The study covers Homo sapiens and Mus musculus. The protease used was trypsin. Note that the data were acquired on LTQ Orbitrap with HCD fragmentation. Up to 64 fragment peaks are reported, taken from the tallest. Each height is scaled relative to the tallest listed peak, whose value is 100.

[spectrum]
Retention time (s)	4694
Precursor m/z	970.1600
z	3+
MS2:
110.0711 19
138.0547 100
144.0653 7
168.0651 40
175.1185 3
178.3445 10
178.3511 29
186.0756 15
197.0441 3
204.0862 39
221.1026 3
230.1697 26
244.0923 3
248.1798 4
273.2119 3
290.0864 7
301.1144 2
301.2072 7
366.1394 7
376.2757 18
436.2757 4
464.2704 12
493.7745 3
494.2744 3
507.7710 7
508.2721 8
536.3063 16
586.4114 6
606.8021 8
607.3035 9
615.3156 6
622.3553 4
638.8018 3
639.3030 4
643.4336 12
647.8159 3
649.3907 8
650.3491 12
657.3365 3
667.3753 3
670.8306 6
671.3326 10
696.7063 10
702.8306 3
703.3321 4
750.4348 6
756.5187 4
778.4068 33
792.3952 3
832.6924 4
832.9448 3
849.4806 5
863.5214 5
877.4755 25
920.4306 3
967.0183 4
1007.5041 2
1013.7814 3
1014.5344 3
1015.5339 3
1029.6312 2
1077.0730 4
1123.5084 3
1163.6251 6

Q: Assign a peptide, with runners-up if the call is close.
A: (+229.16)-AYWQVHM(+15.99)DQLEVGNELTLC(+57.02)K(+229.16)
Estimated probability: 0.99
Not ruled out: nothing close

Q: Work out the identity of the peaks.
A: 110.0711 is imm(H) | 230.1697 is whole tag | 273.2119 is a1 | 301.1144 is internal GNE | 301.2072 is b1 | 376.2757 is y1 | 436.2757 is a2 | 464.2704 is b2 | 507.7710 is b6++ | 508.2721 is b6++ isotope | 536.3063 is y2 | 622.3553 is a3 | 638.8018 is b8++ | 639.3030 is b8++ isotope | 649.3907 is y3 | 650.3491 is b3 | 702.8306 is b9++ | 703.3321 is b9++ isotope | 750.4348 is y4 | 778.4068 is b4 | 849.4806 is a5 | 863.5214 is y5 | 877.4755 is b5 | 1007.5041 is y15-H2O++ | 1014.5344 is b6 | 1015.5339 is b6 isotope | 1163.6251 is y8

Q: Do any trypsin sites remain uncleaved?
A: No.

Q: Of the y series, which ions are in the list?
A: y1, y2, y3, y4, y5 and y8.